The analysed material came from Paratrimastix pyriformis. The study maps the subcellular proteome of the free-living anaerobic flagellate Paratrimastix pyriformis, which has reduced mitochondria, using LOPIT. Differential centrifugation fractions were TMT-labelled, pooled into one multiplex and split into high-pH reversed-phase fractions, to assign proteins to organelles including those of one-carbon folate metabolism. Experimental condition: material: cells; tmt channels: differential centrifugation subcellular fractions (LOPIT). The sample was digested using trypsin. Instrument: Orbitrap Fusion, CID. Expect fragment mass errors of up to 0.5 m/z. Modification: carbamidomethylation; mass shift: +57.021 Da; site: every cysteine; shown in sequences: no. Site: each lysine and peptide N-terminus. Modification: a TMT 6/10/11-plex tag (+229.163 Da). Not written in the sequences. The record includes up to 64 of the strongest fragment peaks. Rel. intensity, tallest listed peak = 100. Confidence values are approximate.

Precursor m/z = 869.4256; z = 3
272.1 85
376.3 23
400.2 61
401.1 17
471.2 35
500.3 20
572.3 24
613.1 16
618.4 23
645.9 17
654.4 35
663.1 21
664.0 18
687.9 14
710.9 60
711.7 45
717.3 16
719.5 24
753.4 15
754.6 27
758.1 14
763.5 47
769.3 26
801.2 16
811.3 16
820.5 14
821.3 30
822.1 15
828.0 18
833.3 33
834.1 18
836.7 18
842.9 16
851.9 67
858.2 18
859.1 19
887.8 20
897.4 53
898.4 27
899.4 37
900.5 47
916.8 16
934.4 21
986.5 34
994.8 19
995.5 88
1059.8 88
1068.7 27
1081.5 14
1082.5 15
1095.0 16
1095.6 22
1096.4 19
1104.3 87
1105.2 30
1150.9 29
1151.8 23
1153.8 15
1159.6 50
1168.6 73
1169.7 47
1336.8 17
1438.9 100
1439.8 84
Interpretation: MADIGFCEATISFTNTFAQPR
Confidence in the match: 99%
Other contenders: -
Formula: C112[13C]4H177N28[15N]O35S2 | Theoretical neutral mass: 2605.2508 Da | Precursor mass error: +1.6 ppm | Protein: Vacuolar fusion protein CCZ1 (PAPYR_6170, A0ABQ8UG25) | Position in protein: 233-253 | Protein's organism: Paratrimastix pyriformis
Peak annotations:
| m/z | ion |
|---|---|
| 272.1 | y2 |
| 400.2 | y3 |
| 401.1 | y3 13C |
| 471.2 | y4 |
| 618.4 | y5 |
| 654.4 | b10-H2O^2 |
| 710.9 | b11-H2O^2 |
| 717.3 | b5 |
| 719.5 | y6 |
| 754.6 | b12-H2O^2 |
| 763.5 | b12^2 |
| 828.0 | b13-H2O^2 |
| 833.3 | y7 |
| 836.7 | b13^2 |
| 887.8 | b14^2 |
| 934.4 | y8 |
| 994.8 | b16^2 |
| 1068.7 | b17^2 |
| 1081.5 | y9 |
| 1095.0 | b18-H2O^2 |
| 1104.3 | b18^2 |
| 1168.6 | y10 |
| 1169.7 | y10 13C |